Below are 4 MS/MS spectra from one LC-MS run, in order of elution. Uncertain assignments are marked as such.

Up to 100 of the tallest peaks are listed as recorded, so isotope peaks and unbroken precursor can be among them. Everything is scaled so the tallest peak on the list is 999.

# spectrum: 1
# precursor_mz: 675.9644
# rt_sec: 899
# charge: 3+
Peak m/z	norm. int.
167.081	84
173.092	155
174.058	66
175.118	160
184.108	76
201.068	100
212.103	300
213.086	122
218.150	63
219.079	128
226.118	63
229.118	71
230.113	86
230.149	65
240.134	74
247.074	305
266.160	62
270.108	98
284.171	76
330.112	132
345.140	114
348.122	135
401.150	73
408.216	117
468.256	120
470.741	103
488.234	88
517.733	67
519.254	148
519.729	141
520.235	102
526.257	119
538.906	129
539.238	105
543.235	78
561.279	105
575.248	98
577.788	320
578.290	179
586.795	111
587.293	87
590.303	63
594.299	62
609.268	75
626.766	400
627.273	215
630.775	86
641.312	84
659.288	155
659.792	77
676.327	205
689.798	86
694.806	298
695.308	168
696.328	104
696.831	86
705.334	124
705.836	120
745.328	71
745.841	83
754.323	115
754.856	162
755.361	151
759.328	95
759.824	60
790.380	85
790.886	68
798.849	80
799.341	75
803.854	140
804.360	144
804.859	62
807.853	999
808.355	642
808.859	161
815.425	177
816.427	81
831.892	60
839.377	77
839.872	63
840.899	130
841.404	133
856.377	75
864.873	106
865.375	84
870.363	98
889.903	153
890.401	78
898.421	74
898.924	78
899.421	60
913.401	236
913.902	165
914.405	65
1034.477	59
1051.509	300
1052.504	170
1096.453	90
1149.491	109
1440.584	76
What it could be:
- AEPNPEAGPEERDDGATDR: 99%
Modified residues: none | Molecular formula: C80H124N26O36 | Mass error: +2.1 ppm | Explained intensity: 38% | Cleavages seen: 10 of 18 | Order taken from the database: A1-E2, P9-E10, E11-D14, G15-D18
Assigned peaks: y1 at 175.12, y5 at 519.25, y9++ at 517.73, y11++ at 630.78, y12++ at 659.29, y13++ at 694.81, y14++ at 759.33, y15++ at 807.85, y16++ at 864.87, y17++ at 913.40, y17+++ at 609.27, b14++ at 754.32, y15-H2O++ at 798.85, y15-NH3++ at 799.34, a2 at 173.09, internal GAT-H2O at 212.10, internal AGP at 226.12, internal GAT at 230.11, internal DGAT at 345.14, internal PEERD at 627.27, y12++ iso1 at 659.79, y13++ iso1 at 695.31, y14++ iso1 at 759.82, y15++ iso1 at 808.36, y15++ iso2 at 808.86, y16++ iso1 at 865.38, y17++ iso1 at 913.90, y17++ iso2 at 914.41

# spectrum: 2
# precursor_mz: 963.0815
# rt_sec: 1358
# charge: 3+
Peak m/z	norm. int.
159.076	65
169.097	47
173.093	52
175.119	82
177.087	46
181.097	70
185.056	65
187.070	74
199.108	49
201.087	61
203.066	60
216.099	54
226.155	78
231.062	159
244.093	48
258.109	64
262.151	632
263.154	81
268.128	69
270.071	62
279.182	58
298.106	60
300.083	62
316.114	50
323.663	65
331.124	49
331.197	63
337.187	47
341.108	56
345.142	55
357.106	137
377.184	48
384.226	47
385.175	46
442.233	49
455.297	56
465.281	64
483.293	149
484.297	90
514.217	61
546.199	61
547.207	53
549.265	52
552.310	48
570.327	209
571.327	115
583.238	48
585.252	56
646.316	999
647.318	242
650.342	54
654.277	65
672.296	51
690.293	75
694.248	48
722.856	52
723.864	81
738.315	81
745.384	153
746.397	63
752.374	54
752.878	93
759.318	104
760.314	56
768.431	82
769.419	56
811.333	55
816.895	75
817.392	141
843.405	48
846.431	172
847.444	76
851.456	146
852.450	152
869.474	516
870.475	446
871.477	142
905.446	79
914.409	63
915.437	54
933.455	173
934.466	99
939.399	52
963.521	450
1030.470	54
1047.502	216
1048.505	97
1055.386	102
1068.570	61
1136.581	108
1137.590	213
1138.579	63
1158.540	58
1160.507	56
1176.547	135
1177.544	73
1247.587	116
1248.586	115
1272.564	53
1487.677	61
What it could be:
- DDSGAEDNVDTHQQQAENSTVPTADSR: 90%
Modified residues: none | Molecular formula: C112H175N37O53 | Mass error: +3.1 ppm | Explained intensity: 38% | Cleavages seen: 10 of 26 | Order taken from the database: S3-Q15, N18-S19, T23-D25
Assigned peaks: y1 at 175.12, y2 at 262.15, y5 at 549.27, y6 at 646.32, y6++ at 323.66, y7 at 745.38, y8 at 846.43, y10 at 1047.50, y11 at 1176.55, y12 at 1247.59, b2 at 231.06, y4-NH3++ at 216.10, y11-H2O at 1158.54, b3-H2O at 300.08, b4-H2O at 357.11, a2 at 203.07, internal GAE at 258.11, internal AED-H2O at 298.11, internal AED at 316.11, internal ENS at 331.12, internal SGAE at 345.14, internal PTAD at 385.18, y2 iso1 at 263.15, y6 iso1 at 647.32, y10 iso1 at 1048.51, y11 iso1 at 1177.54, y12 iso1 at 1248.59

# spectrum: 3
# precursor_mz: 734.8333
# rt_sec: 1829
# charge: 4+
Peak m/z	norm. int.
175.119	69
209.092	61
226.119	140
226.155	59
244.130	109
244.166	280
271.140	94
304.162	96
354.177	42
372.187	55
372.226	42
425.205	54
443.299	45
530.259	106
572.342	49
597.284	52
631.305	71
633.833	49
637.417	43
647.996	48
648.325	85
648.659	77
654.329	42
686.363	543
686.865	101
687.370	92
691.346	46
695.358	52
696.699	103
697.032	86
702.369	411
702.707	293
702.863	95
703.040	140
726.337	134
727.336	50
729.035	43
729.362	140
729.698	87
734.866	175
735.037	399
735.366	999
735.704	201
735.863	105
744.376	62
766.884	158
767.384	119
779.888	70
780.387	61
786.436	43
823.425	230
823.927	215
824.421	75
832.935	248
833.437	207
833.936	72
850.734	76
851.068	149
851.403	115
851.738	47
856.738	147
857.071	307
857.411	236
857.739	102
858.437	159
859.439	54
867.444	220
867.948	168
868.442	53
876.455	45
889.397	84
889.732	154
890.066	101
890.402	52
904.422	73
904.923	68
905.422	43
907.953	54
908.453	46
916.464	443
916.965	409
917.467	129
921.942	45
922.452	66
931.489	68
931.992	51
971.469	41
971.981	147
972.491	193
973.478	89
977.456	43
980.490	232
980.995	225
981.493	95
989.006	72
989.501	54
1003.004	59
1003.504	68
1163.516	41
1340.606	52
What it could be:
- AAQPPTETAESS[Phospho]QAEEEKDAVDEAKPK: 65%
- AAQPPTETAES[Phospho]SQAEEEKDAVDEAKPK: 15%
The site of the modification is ambiguous.
Assigned peaks (best match): y2 at 244.17, y4 at 443.30, y5 at 572.34, y7 at 786.44, y9 at 972.49, y13++ at 744.38, y14++ at 779.89, y24+++ at 889.40, b3 at 271.14, y2-H2O at 226.16, y17-H3PO4++ at 921.94, y14++ iso1 at 780.39, y24+++ iso1 at 889.73, y24+++ iso2 at 890.07, y24+++ iso3 at 890.40, y17-H3PO4++ iso1 at 922.45

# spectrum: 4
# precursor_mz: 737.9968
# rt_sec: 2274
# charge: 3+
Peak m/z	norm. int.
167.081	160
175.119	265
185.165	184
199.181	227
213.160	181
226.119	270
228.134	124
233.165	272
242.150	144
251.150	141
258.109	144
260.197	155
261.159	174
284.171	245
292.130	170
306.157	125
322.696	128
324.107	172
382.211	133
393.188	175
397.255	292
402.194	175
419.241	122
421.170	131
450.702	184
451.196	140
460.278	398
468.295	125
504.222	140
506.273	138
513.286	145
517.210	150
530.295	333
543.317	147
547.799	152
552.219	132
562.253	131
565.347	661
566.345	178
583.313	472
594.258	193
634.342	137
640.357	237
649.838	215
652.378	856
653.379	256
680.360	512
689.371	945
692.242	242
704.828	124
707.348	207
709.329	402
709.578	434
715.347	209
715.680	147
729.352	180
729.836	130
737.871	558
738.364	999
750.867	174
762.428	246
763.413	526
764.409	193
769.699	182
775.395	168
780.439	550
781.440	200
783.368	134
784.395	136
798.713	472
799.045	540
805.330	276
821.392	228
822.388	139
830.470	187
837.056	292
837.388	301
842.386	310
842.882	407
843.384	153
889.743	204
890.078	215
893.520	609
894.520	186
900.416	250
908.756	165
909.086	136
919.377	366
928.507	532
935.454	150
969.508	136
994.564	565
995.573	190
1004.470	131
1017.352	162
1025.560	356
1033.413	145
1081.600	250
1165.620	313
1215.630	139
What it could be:
- S[Phospho]RPSS[Phospho]DLNNSTLQSPAHLK: 65%
- S[Phospho]RPS[Phospho]SDLNNSTLQSPAHLK: 30%
- SRPS[Phospho]S[Phospho]DLNNSTLQSPAHLK: 5%
The site of the modification is ambiguous.
Assigned peaks (best match): y2 at 260.20, y3 at 397.26, y4 at 468.30, y5 at 565.35, y6 at 652.38, y7 at 780.44, y8 at 893.52, y9 at 994.56, y10 at 1081.60, b2 at 324.11, b8 at 1017.35, y7-H2O at 762.43, y7-NH3 at 763.41, y7-NH3++ at 382.21, b6-H3PO4 at 692.24, b7-H3PO4 at 805.33, b8-H3PO4 at 919.38, b9-H3PO4 at 1033.41, b9-H3PO4++ at 517.21, internal PAH at 306.16, internal SPAH at 393.19, internal PAHL at 419.24, y5 iso1 at 566.35, y6 iso1 at 653.38, y7 iso1 at 781.44, y8 iso1 at 894.52, y9 iso1 at 995.57

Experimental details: This sample is of Mus musculus origin. Cortex homogenized in ammonium bicarbonate with inhibitors, acetone precipitated, reduced/alkylated (iodoethanol), barocycler trypsin digestion, C18 desalting, PolyMAC phosphopeptide enrichment; nanoLC C18 160-min gradient, Orbitrap Fusion Lumos DDA HCD. Experimental condition: strain: C57; material: sensorimotor cortex homogenate; treatment: alpha-synuclein preformed fibrils; time: 3 months post-injection; extract: phosphopeptide enrichment (PolyMAC). Protease for the digest: trypsin. MS2 spectra: HCD, acquired on Orbitrap Fusion Lumos.